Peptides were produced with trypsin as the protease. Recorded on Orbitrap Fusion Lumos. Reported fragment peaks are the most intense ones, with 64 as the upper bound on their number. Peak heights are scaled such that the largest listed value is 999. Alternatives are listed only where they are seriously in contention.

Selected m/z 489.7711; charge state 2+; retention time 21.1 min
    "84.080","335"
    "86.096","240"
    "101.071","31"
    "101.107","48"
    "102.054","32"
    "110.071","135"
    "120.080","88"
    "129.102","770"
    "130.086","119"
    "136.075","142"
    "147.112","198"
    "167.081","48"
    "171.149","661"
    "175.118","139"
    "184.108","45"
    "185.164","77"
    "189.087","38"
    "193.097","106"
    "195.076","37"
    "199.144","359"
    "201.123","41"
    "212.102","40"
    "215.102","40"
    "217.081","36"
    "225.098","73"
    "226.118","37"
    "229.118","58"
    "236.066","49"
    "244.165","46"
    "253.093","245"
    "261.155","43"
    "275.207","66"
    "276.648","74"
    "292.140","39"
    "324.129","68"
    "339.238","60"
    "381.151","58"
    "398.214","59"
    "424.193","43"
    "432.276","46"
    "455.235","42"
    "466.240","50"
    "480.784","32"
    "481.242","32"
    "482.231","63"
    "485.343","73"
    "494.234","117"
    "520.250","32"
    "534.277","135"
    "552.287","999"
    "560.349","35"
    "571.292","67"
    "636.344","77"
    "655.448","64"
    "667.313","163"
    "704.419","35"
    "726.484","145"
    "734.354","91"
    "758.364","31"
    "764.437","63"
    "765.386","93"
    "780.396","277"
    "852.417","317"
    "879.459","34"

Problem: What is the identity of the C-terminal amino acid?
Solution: Residue: lysine (K).

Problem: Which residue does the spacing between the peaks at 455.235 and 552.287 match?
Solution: Gap: 97.052 | Match: proline (P) | Residue mass: 97.053

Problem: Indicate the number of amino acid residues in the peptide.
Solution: Peptide length = 10 residues.

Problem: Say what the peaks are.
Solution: 147.112: y_1 +K; 261.155: y_3 +GG; 398.214: y_4 +H; 455.235: y_5 +G; 552.287: y_6 +P; 276.648: y_6^2+; 667.313: y_7 +D; 780.396: y_8 +I; 879.459: y_9 +V; 199.144: b_2 +VV; 129.102: y_1-H2O; 130.086: y_1-NH3; 171.149: a_2; 201.123: internal ID-CO; 229.118: internal ID; 292.140: internal PGH; 84.080: immonium K-NH3; 86.096: immonium L/I; 101.107: immonium K; 110.071: immonium H

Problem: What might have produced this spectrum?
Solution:
  VVIDPGHGGK, 0.99